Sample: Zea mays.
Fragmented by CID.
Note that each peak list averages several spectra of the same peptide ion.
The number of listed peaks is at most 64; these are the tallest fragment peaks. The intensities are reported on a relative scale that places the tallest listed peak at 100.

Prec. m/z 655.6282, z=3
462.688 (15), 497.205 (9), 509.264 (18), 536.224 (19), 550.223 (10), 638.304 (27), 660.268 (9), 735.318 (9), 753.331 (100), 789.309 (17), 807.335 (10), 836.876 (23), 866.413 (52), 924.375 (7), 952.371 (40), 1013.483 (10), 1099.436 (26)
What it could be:
  YEPHFDYFLDEFNTK [99%]
PTMs: none | Bond coverage: 7 of 14 | Residues the ladder does not order: Y1-E2, P3-D6, F12-K15
Ions assigned:
462.688 15 ?
497.205 9 PHFD internal
509.264 18 y4
536.224 19 ?
550.223 10 b8^2
638.304 27 y5
660.268 9 PHFDY internal
735.318 9 y6-H2O
753.331 100 y6
789.309 17 b6
807.335 10 PHFDYF internal
836.876 23 y13^2
866.413 52 y7
924.375 7 a7
952.371 40 b7
1013.483 10 y8
1099.436 26 b8